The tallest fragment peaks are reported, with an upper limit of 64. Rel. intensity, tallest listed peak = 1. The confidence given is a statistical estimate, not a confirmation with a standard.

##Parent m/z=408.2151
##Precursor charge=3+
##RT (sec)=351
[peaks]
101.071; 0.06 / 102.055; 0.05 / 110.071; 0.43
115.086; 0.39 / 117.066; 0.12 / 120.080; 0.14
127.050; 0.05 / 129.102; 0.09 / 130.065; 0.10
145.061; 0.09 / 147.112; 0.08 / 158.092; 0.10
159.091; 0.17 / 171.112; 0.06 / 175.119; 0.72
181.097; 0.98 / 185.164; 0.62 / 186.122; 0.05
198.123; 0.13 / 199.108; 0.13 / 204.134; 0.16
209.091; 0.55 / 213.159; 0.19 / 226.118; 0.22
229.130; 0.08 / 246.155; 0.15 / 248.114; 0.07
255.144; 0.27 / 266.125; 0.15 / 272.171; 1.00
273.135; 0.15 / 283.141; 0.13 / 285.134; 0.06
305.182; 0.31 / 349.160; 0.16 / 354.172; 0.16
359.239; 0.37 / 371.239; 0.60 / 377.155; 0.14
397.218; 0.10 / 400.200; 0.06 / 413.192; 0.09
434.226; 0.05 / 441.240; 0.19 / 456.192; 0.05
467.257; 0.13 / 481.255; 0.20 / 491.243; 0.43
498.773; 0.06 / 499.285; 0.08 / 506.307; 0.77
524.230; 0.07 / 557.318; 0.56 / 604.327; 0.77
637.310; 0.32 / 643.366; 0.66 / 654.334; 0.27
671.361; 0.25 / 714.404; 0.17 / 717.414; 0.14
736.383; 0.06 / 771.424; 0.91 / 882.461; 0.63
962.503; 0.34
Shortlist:
* EPPQGAHFLAR (confident, 99%)
Monoisotopic mass: 1221.6255 Da
Error: -1.6 ppm
Cleavages seen: 8 of 10
Observed mass: 1221.623 Da
Residues the ladder does not order: E1-P2, P3-Q4
Annotation:
- 771.424: y7
- 506.307: y4
- 175.119: y1
- 643.366: y5
- 882.461: y8-NH3
- 209.091: b2-H2O
- 110.071: imm. H
- 359.239: y3
- 714.404: y6
- 266.125: int. GAH
- 246.155: y2
- 120.080: imm. F
- 283.141: int. PQG
- 199.108: a2
- 158.092: y1-NH3
- 413.192: int. GAHF
- 229.130: y2-NH3
- 101.071: imm. Q
- 498.773: y9²⁺
- 102.055: a1

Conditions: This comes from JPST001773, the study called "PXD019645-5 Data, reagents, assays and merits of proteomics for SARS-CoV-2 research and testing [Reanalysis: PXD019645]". Deep-scale proteomes of cell line models used in SARS-CoV-2 research (Calu-3, Caco-2, ACE2-transfected A549, Vero E6) and proteome changes upon viral infection of Vero E6 cells, reanalysed here. Proteins were cut into peptides with trypsin. Instrument used: Orbitrap Fusion Lumos.